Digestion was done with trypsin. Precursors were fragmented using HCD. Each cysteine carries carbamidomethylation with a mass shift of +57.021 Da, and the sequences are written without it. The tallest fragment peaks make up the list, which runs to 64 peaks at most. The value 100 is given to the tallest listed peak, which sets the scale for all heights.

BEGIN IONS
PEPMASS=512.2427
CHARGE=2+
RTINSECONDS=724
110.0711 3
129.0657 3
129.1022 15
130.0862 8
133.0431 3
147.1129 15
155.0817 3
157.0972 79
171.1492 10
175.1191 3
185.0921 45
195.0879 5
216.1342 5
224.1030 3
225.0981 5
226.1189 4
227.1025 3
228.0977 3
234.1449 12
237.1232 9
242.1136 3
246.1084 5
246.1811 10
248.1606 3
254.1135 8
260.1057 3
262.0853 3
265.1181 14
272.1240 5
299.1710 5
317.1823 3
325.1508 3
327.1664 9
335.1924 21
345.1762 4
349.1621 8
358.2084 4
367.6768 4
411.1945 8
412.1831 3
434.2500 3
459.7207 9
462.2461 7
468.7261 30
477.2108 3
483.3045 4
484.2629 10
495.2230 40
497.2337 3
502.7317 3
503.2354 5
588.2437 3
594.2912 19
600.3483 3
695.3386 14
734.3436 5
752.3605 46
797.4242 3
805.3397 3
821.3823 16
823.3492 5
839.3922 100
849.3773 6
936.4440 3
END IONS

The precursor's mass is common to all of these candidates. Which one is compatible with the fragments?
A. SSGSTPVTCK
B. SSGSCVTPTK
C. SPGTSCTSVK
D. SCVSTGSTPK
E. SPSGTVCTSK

E, that is, SPSGTVCTSK.

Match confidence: very strong, 99%
Annotation: y1-H2O at 129.10, y1-NH3 at 130.09, immonium C(cam) at 133.04, y1 at 147.11, a2 at 157.10, b2 at 185.09, y2-H2O at 216.13, internal PSG-H2O at 224.10, internal SGT-H2O at 228.10, y2 at 234.14, internal PSG at 242.11, internal SGT at 246.11, b3-H2O at 254.11, internal VC at 260.11, internal CT at 262.09, b3 at 272.12, y3-H2O at 317.18, y3 at 335.19, internal SGTV at 345.18, y7-H2O²⁺ at 367.68, y8-H2O²⁺ at 411.19, b5-H2O at 412.18, y9-H2O²⁺ at 459.72, y9²⁺ at 468.73, y4-H2O at 477.21, y4 at 495.22, precursor-H2O²⁺ at 503.24, y5 at 594.29, y6 at 695.34, y7-H2O at 734.34, y7 at 752.36, y8-H2O at 821.38, y8 at 839.39, y9 at 936.44